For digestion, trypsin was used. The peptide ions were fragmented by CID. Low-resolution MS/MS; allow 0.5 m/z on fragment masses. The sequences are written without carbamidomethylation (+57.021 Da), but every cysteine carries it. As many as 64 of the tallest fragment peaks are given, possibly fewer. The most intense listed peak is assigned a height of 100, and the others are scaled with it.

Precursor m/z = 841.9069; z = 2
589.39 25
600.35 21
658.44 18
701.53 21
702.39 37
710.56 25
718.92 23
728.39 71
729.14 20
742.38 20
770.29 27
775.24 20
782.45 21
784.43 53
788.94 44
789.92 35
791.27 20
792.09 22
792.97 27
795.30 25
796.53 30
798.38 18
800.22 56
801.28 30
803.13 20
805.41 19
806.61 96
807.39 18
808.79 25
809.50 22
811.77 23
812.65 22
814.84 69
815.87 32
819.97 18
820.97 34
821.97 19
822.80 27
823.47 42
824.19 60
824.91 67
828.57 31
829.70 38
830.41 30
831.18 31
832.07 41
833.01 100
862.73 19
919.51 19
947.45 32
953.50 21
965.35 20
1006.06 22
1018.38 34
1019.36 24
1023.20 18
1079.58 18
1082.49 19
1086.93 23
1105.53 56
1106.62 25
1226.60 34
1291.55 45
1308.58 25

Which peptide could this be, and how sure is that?
YVEWSANMLDVEVK (confidence 99%)

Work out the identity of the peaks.
y5 = 589.39, y6 = 702.39, precursor-H2O++ = 833.01, y8 = 947.45, y9 = 1018.38, y9 M+1 = 1019.36, y10 = 1105.53, y10 M+1 = 1106.62, y11 = 1291.55, b11 = 1308.58